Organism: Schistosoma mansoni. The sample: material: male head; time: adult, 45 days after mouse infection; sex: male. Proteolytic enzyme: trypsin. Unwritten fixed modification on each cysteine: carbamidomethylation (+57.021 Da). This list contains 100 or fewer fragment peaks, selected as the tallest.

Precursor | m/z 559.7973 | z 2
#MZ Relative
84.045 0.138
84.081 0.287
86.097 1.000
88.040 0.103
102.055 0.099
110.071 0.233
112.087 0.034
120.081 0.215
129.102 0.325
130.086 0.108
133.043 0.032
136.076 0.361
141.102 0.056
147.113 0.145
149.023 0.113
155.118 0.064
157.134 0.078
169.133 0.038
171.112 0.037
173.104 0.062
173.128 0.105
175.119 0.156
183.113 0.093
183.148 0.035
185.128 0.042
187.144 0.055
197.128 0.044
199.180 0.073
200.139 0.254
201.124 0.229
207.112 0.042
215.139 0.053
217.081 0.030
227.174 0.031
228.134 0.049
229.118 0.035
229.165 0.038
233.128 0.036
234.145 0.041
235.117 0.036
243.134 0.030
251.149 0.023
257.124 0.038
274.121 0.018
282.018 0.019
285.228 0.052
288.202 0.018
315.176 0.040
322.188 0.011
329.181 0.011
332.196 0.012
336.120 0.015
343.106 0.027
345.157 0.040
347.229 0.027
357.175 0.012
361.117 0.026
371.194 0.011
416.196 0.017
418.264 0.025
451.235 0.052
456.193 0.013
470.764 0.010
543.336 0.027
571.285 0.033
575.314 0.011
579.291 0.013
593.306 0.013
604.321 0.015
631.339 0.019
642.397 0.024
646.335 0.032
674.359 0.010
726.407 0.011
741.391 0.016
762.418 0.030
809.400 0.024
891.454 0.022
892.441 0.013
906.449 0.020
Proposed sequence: NIEACLALSK - 0.99
Calculated monoisotopic mass: 1117.5801 Da; Precursor error: -0.1 ppm; Matched intensity: 46%; Cleavages seen: 6 of 9; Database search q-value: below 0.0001; Organism: Schistosoma mansoni; Precursor neutral mass: 1117.580 Da
Fragment ions: 84.045 is imm E-H2O; 84.081 is imm K-NH3; 86.097 is imm L/I; 102.055 is imm E; 129.102 is y1-H2O; 130.086 is y1-NH3; 133.043 is imm C(cam); 147.113 is y1; 200.139 is a2; 228.134 is b2; 234.145 is y2; 329.181 is a3; 343.106 is int. EAC-H2O; 345.157 is int. ACL; 347.229 is y3; 357.175 is b3; 361.117 is int. EAC; 416.196 is int. ACLA; 418.264 is y4; 674.359 is y6-NH3; 762.418 is y7; 891.454 is y8